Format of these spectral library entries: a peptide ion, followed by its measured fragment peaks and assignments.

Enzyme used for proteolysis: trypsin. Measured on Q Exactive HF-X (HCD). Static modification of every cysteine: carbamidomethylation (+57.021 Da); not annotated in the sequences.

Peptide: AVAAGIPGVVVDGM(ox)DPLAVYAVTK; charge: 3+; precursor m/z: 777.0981
120.082	249	?
126.130	144	?
129.104	207	y1-H2O
130.088	114	y1-NH3
134.098	98	?
136.078	187	immonium Y
143.120	854	a2
147.115	239	y1
155.084	141	int. PG
169.136	80	?
171.115	726	b2
171.151	93	?
183.151	139	int. IP-CO
185.131	112	int. LA
197.131	85	?
200.106	189	int. AAG
200.142	87	?
202.085	116	?
211.146	115	int. IP
215.142	102	?
216.101	346	?
217.139	154	?
226.158	89	?
228.137	109	?
239.178	94	?
242.153	679	b3
244.095	127	?
245.134	182	?
248.163	437	y2
254.153	511	int. PGV
260.199	74	?
268.169	77	int. GIP
271.144	246	?
277.122	113	?
285.196	364	a4
291.174	434	y5++
299.175	144	int. VAAG
300.955	125	?
310.216	113	?
313.191	430	b4
315.232	562	?
320.095	130	int. DGM(ox)
325.190	112	int. GIPG
325.228	204	?
342.217	184	a5
343.165	81	?
347.232	177	y3
353.223	473	int. PGVV
356.235	156	?
367.238	109	int. IPGV
370.213	678	b5
381.254	210	int. PLAV
384.225	400	?
412.261	186	?
418.272	283	y4
424.258	88	y8-NH3++
435.126	126	int. DGM(ox)D
438.278	180	?
452.292	360	int. PGVVV
455.303	523	a6
481.294	269	y9++
483.298	730	b6
521.249	78	?
566.338	94	?
567.321	442	int. PGVVVD
581.337	503	y5
615.356	75	int. PLAVYA
633.266	79	?
665.407	88	?
680.408	298	y6
690.349	117	?
736.443	196	b9
751.448	433	y7
752.441	107	?
771.384	114	?
822.408	95	?
835.511	109	b10
846.447	206	?
847.447	237	?
864.541	131	?
868.395	90	?
886.406	450	?
891.995	193	y18-CH4SO++
914.986	82	y18-H2O++
917.482	208	?
918.482	218	?
923.997	999	y18++
961.585	841	y9
994.536	104	?
1000.528	89	y20-NH3++
1001.032	130	y20-NH3++ isotope
1030.555	91	?
1031.577	122	?
1032.558	74	?
1076.613	410	y10
1280.672	237	y12
1331.693	97	y13-CH4SO
1395.702	321	y13
1494.764	172	y14
1495.748	126	?
P(correct): 0.99

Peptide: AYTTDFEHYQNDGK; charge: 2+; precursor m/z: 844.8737
129.105	108	y1-H2O
130.088	25	y1-NH3
136.078	130	immonium Y
147.115	76	y1
157.110	49	?
173.131	29	?
175.122	391	?
183.151	30	?
185.094	56	?
186.126	33	y2-H2O
201.126	57	?
204.137	281	y2
207.116	313	a2
211.106	105	?
211.146	61	?
211.361	25	?
215.106	33	?
215.142	42	?
228.174	38	?
235.111	255	b2
259.096	35	?
275.174	87	?
275.208	28	?
278.156	27	?
300.123	45	?
300.902	32	?
300.948	110	?
314.210	25	?
318.138	32	?
319.166	83	y3
325.229	39	?
330.172	27	?
336.159	97	b3
346.212	55	?
368.234	540	?
385.260	708	?
386.263	715	?
403.236	198	?
417.296	27	?
417.359	39	?
419.196	40	b4-H2O
433.210	78	y4
459.211	34	?
470.270	44	?
471.270	55	?
496.289	33	?
497.290	59	?
498.280	68	?
514.305	591	?
515.308	999	?
515.397	28	?
532.278	133	?
534.228	33	b5-H2O
543.251	29	?
544.246	36	y5-NH3
557.272	35	?
561.270	64	y5
569.258	43	y9++
570.339	27	?
580.244	31	?
610.331	41	?
628.339	29	?
631.348	84	?
644.357	25	?
658.266	36	?
670.354	41	?
677.302	101	y11++
677.794	31	?
681.358	60	?
699.372	36	?
718.816	49	y12-H2O++
724.331	144	y6
727.823	271	y12++
799.473	39	?
801.449	36	?
802.447	93	?
809.438	51	?
809.849	45	?
814.461	92	?
816.287	34	?
826.457	160	?
826.841	37	?
827.451	454	?
830.929	32	?
835.872	90	parent-H2O++
851.579	26	?
861.392	174	y7
890.480	25	?
965.420	65	b8
990.454	93	?
1128.482	41	b9
1137.498	105	y9
1246.420	35	?
1252.528	95	y10
1253.549	35	?
1353.588	80	y11
1360.482	44	?
1437.589	27	?
1454.638	64	y12
1485.591	60	?
P(correct): 0.99